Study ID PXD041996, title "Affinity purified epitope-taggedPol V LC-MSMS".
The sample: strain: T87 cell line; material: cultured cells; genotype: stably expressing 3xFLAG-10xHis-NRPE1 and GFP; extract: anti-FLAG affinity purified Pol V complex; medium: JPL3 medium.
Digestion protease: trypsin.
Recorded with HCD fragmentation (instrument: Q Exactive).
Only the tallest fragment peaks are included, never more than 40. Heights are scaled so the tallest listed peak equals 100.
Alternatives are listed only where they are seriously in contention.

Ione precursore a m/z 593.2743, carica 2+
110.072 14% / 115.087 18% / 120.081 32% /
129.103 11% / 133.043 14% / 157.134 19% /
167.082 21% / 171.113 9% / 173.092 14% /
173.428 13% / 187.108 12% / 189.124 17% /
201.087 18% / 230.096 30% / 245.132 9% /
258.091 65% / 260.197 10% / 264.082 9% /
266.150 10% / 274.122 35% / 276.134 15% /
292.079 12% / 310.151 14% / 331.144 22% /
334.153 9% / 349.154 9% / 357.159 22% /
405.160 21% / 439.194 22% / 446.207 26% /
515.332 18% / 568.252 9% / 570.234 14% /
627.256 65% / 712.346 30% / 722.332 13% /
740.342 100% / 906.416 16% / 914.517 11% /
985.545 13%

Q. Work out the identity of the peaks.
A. 189.124 -> y2 | 349.154 -> y3 | 446.207 -> y4 | 173.092 -> b2 | 310.151 -> b3 | 439.194 -> b4 | 570.234 -> b5 | 627.256 -> b6 | 740.342 -> b7 | 171.113 -> y2-H2O | 331.144 -> y3-H2O | 722.332 -> b7-H2O | 712.346 -> a7 | 357.159 -> int(PC(cam)V) | 110.072 -> imm. H | 133.043 -> imm. C(cam)

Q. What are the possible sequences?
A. {"TAHEMGIPC(cam)VA": "confident, 99%"}

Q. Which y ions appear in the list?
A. y2, y3 and y4.